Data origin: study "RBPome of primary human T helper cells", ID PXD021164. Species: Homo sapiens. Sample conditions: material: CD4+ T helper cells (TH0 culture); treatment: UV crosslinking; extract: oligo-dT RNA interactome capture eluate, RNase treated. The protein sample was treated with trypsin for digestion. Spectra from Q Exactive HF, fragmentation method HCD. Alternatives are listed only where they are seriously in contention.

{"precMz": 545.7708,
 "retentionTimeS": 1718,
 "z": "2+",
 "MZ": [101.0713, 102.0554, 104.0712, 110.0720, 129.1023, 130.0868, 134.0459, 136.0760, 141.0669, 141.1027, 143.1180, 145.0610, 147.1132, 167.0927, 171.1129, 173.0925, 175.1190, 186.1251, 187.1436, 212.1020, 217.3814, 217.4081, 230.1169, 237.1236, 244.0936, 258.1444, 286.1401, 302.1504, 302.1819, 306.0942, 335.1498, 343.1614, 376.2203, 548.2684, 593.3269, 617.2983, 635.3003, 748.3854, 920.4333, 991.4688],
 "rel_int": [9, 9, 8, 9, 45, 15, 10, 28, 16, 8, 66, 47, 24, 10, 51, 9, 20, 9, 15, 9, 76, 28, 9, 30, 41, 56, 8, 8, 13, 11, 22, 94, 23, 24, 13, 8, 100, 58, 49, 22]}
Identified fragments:
imm(Q): 101.0713
y1-18: 129.1023
y1-17: 130.0868
a2: 143.1180
int SG: 145.0610
y1: 147.1132
b2: 171.1129
int AD[Carbamidomethyl]: 244.0936
y2-17: 258.1444
int D[Carbamidomethyl]I: 286.1401
b3: 343.1614
y3: 376.2203
y5: 548.2684
y6: 635.3003
y7: 748.3854
y8: 920.4333
y9: 991.4688
Assignment: VAD[Carbamidomethyl]ISGDTQK - 90%
Modifications: carbamidomethylation on D3; Chemical formula: C44H75N13O19; Precursor error: -2.9 ppm; Bonds covered: 7 of 9; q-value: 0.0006; Residues whose order the peaks leave open: G6-D7, T8-Q9